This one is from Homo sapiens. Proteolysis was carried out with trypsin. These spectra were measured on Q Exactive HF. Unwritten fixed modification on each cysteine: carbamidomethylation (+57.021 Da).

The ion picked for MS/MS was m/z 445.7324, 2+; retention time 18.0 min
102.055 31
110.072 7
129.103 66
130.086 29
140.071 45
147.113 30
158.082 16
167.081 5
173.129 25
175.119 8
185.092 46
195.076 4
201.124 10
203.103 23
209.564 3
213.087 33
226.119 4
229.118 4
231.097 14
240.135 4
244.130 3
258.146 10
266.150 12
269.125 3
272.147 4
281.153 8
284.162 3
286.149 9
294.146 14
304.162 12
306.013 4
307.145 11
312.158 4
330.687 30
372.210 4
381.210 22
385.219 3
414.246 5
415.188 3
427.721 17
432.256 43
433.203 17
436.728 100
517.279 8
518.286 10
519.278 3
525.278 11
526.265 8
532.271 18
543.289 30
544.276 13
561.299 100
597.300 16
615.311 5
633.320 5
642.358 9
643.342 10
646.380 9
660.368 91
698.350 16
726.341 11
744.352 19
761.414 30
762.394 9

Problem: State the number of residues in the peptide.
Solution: Its length is 7 residues.

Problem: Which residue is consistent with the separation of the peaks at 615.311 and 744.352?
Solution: The separation is 129.041, consistent with glutamate (E) at residue mass 129.043.

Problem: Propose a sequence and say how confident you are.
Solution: ETVEREK - 99%

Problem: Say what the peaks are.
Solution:
| m/z | ion |
|---|---|
| 102.055 | a1 |
| 129.103 | y1-18 |
| 130.086 | y1-17 |
| 147.113 | y1 |
| 173.129 | int. TV-28 |
| 201.124 | int. TV |
| 203.103 | a2 |
| 213.087 | b2-18 |
| 229.118 | int. VE |
| 231.097 | b2 |
| 258.146 | y2-18 |
| 272.147 | y4-18^2 |
| 281.153 | y4^2 |
| 286.149 | int. ER |
| 312.158 | b3-18 |
| 330.687 | y5^2 |
| 372.210 | y6-18^2 |
| 381.210 | y6^2 |
| 385.219 | int. VER |
| 414.246 | y3-18 |
| 432.256 | y3 |
| 436.728 | prec-18^2 |
| 543.289 | y4-18 |
| 544.276 | y4-17 |
| 561.299 | y4 |
| 597.300 | b5-18 |
| 615.311 | b5 |
| 642.358 | y5-18 |
| 643.342 | y5-17 |
| 660.368 | y5 |
| 726.341 | b6-18 |
| 744.352 | b6 |
| 761.414 | y6 |

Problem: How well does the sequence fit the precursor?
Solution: -0.3 ppm, based on a calculated m/z of 445.7325.